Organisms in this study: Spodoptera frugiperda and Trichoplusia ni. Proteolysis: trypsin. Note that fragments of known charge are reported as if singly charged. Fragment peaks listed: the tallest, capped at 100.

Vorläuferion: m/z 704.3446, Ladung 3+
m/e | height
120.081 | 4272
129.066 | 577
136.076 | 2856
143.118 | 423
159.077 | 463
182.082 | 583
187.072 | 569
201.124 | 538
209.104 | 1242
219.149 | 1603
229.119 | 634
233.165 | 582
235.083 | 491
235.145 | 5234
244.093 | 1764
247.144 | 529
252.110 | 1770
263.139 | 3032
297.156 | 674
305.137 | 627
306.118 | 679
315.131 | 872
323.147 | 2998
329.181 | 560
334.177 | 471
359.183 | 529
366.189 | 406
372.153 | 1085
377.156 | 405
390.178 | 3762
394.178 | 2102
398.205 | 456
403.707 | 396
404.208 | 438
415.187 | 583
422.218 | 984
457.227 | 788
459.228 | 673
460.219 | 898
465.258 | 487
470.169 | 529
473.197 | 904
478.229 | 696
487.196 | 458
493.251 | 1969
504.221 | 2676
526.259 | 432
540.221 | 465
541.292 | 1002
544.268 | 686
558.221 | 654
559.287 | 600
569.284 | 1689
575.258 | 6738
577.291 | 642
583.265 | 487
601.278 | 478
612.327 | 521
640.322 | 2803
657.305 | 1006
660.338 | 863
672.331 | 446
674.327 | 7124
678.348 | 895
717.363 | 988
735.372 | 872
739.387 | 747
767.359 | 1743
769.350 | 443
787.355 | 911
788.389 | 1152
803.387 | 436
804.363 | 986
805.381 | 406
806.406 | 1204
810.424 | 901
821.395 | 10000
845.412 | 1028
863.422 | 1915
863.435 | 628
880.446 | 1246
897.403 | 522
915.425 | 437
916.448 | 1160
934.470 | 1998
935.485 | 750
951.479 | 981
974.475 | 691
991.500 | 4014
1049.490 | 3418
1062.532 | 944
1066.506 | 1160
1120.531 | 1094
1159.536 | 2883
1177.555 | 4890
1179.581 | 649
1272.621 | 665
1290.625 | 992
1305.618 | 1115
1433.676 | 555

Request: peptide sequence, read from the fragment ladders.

The neutral mass of the precursor (m/z 704.3446, 3+) is 2110.012 Da.

We read the y series from the C-terminus, starting from water plus a proton (19.018):
y1 182.082: +163.064 = Y
y3 390.178: +208.096 = a gap that fits A + H (order open)
y4 504.221: +114.043 = N
y5 575.258: +71.037 = A
y6 674.327: +99.069 = V
y7 821.395: +147.068 = F
y9 991.500: +170.105 = a gap that fits A + V, or G + L/I (order open)
y10 1062.532: +71.032 = A
y? 1305.618: +243.086 = a gap that fits D + Q, or E + N, or G + W (order open)
y? 1433.676: +128.058 = a gap that fits Q, or A + G (order open)
Delta mass, final y ion to intact peptide (MH+): 677.34 = an unassigned stretch

b ions, from the N-terminus, starting at a proton (1.007):
b2 263.139: +262.132 = a gap that fits V + Y (order open)
b3 334.177: +71.038 = A
b5 478.229: +144.052 = a gap that fits G + S (order open)
b6 577.291: +99.062 = V
b7 678.348: +101.057 = T
b8 735.372: +57.024 = G
b9 806.406: +71.034 = A
b10 863.422: +57.016 = G
b11 934.470: +71.048 = A
b12 1049.490: +115.020 = D
b13 1120.531: +71.041 = A
b14 1177.555: +57.024 = G
b15 1290.625: +113.070 = L/I

Reading, N- to C-terminus: <gap 262.132>A<gap 144.052>VTGAGADAGLFVAN<gap 208.096>Y (unresolved stretches are given as masses). Read L as L or I.

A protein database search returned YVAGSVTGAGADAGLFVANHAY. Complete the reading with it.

262.132: YV, 262.132 by calculation
144.052: GS, 144.053 by calculation
208.096: HA, 208.096 by calculation
The whole peptide comes to 2110.012 Da, against 2110.012 measured.

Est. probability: 99%
Annotation:
120.081 → F immonium
129.066 → internal AG
136.076 → Y immonium
159.077 → internal TG
182.082 → y1
187.072 → internal AD
201.124 → internal VT
209.104 → internal HA
219.149 → internal FV-CO
235.145 → a2
244.093 → internal GAD
247.144 → internal FV
252.110 → internal NH
263.139 → b2
315.131 → internal AGAD
323.147 → internal ANH
329.181 → internal VTGA
334.177 → b3
390.178 → y3
422.218 → internal VANH
459.228 → y8-NH3++
460.219 → b5-H2O
478.229 → b5
487.196 → y4-NH3
504.221 → y4
559.287 → b6-H2O
575.258 → y5
577.291 → b6
657.305 → y6-NH3
660.338 → b7-H2O
674.327 → y6
678.348 → b7
717.363 → b8-H2O
735.372 → b8
788.389 → b9-H2O
804.363 → y7-NH3
806.406 → b9
821.395 → y7
845.412 → b10-H2O
863.422 → b10
916.448 → b11-H2O
934.470 → b11
974.475 → y21++
991.500 → y9
1049.490 → b12
1062.532 → y10
1120.531 → b13
1159.536 → b14-H2O
1177.555 → b14
1272.621 → b15-H2O
1290.625 → b15
1305.618 → y13
1433.676 → y15